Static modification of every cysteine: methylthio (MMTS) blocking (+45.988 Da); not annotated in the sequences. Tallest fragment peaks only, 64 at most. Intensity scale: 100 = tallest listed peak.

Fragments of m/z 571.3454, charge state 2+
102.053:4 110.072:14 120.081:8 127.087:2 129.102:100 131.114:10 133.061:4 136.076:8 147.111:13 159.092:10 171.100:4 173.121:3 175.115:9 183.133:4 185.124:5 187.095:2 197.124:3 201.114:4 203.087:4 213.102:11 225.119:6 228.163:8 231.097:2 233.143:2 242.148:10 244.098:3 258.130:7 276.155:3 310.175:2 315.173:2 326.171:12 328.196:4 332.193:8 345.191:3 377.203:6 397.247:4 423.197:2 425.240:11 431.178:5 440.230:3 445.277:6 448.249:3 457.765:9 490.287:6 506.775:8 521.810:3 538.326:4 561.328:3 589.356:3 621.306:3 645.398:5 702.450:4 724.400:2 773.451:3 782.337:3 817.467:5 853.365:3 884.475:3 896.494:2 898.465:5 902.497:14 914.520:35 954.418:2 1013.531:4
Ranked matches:
1) VKPDLVITEK - high
Mods: none | Error: +0.7 ppm | Bonds covered: 8 of 9 | Taxon: Gallus gallus | Precursor neutral mass: 1140.676 Da | Residues whose order the peaks leave open: D4-L5
Peak identities: [(129.102, "y1-H2O"), (147.111, "y1"), (276.155, "y2"), (377.203, "y3"), (457.765, "y8²⁺"), (490.287, "y4"), (521.810, "y9²⁺"), (589.356, "y5"), (817.467, "y7"), (914.520, "y8")]
Probable second peptide in the scan: IQEQSLINAK, charge 2, m/z 572.32; its peaks: b2 242.148, y3 332.193, y4 445.277, y6 645.398, y7 773.451, y8 902.497

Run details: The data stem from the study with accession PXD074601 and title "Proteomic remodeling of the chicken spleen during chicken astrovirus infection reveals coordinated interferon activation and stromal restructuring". The sample analysed here came from Gallus gallus. Enzymatic digestion was performed using trypsin. Source instrument: Q Exactive.